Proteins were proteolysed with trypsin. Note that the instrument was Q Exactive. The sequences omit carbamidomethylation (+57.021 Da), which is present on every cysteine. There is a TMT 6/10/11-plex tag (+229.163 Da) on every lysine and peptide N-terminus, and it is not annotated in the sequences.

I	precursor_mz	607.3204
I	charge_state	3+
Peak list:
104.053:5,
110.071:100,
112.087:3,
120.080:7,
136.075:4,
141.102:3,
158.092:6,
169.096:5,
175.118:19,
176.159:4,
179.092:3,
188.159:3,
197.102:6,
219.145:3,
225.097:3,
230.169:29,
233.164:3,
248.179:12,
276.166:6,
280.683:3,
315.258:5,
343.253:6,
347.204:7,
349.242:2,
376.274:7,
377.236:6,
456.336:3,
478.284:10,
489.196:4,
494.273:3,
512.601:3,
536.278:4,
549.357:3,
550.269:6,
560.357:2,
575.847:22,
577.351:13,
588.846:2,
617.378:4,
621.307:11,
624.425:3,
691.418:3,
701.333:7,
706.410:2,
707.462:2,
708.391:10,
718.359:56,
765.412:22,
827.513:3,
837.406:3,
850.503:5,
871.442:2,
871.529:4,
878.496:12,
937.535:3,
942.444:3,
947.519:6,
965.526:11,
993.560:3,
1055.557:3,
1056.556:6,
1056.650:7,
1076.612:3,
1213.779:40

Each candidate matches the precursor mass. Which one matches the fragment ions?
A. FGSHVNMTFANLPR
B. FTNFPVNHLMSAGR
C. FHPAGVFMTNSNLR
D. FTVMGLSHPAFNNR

Final answer: D, FTVMGLSHPAFNNR. The number of matched b and y ions is 3 for A, 3 for B, 2 for C and 12 for D.

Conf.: high
Fragment ions: 175.118 (y1) | 550.269 (y4) | 621.307 (y5) | 718.359 (y6) | 942.444 (y8) | 377.236 (b1) | 478.284 (b2) | 577.351 (b3) | 708.391 (b4) | 765.412 (b5) | 878.496 (b6) | 965.526 (b7) | 158.092 (y1-NH3) | 701.333 (y6-NH3) | 947.519 (b7-H2O) | 349.242 (a1) | 549.357 (a3) | 850.503 (a6) | 937.535 (a7) | 141.102 (internal PA-CO) | 169.096 (internal PA) | 197.102 (internal SH-CO) | 225.097 (internal SH) | 104.053 (immonium M) | 110.071 (immonium H) | 112.087 (immonium R-NH3) | 120.080 (immonium F) | 230.169 (cleaved tag)